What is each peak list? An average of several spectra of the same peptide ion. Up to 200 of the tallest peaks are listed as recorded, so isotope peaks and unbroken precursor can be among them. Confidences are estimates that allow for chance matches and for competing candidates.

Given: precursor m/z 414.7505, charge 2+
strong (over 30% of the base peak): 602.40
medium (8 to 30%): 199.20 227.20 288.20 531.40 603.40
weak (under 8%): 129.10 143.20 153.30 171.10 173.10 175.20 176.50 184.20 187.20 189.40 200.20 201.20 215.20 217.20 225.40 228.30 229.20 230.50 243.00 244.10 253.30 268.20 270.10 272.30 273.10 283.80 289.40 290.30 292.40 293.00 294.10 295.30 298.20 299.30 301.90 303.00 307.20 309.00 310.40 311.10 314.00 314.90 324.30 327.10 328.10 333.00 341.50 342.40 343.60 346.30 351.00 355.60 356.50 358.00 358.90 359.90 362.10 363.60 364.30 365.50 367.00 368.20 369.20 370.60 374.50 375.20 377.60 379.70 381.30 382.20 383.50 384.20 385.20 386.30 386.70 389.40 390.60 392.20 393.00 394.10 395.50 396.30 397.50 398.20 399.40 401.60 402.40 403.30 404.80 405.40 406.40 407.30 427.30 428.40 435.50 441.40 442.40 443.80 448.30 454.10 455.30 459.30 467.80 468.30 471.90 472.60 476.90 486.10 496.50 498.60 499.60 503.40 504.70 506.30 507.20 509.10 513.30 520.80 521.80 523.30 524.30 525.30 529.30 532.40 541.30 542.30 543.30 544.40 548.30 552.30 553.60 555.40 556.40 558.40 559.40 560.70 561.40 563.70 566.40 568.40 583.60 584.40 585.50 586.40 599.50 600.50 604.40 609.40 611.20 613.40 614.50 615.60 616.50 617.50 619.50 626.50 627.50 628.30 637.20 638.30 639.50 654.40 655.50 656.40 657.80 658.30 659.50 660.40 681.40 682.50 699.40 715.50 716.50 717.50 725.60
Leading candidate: LLAQDIR
Estimated confidence: low
Also possible: LLAENIR, very low
More than one sequence is compatible with the scan.
Interpreted peaks for the first candidate: y1+ +R = 175.20, y2+ +I = 288.20, y3+ +D = 403.30, y4+ +Q = 531.40, y5+ +A = 602.40, y6+ +L = 715.50, b2+ +LL = 227.20, b3+ +A = 298.20, b5+ +QD = 541.30, b5-NH3+ = 524.30, a2+ = 199.20, b5-NH3+ M+1 = 525.30, y4+ M+1 = 532.40, b5+ M+1 = 542.30, y5+ M+1 = 603.40, y6+ M+1 = 716.50

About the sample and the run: Sample: Rattus norvegicus. The fragmentation method was CID. Low-resolution MS/MS; allow 0.5 m/z on fragment masses.